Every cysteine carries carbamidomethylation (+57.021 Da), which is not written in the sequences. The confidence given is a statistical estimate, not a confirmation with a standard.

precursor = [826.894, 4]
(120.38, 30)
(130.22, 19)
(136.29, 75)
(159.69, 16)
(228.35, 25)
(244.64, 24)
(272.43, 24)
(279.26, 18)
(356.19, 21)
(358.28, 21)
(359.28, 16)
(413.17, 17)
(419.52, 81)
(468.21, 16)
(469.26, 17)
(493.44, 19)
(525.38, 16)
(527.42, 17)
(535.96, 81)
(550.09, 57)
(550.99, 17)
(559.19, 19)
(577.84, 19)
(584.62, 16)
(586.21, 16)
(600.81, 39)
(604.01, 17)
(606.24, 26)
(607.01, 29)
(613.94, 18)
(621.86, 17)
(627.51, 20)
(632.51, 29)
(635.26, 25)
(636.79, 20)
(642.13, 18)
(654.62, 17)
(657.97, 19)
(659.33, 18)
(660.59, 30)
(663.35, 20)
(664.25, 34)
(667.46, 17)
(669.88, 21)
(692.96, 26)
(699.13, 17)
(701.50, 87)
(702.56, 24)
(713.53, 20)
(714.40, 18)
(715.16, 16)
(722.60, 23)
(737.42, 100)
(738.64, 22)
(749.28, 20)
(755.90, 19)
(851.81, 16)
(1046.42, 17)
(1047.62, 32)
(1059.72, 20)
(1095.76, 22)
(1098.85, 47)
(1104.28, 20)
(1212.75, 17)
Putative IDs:
1. LITHGLGGEGYLNFMGN(deam)EFGHPEWLDFPR | very low
2. LITHGLGGEGYLN(deam)FMGNEFGHPEWLDFPR | very low
Too few site-determining ions to place the modification firmly.
Observed mass: 3303.547 Da
Fragment annotation (top candidate): y2 = 272.43; y3 = 419.52; y8 = 1059.72; y10²⁺ = 627.51; y14²⁺ = 851.81; y17²⁺ = 1047.62; y17³⁺ = 699.13; y18²⁺ = 1104.28; b11 = 1098.85; b11²⁺ = 550.09; b20-H2O²⁺ = 1046.42; immonium F = 120.38; immonium Y = 136.29

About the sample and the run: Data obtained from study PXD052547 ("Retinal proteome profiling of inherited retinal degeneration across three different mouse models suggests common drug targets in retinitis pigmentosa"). The sample is from Mus musculus. Recorded for this sample: material: retina; genotype: RhoP23H/WT heterozygous; health: retinitis pigmentosa model (autosomal dominant). Protease: trypsin. Acquisition details: instrument Orbitrap Fusion Lumos, fragmentation HCD. The fragment scans are low resolution (about ±0.5 m/z).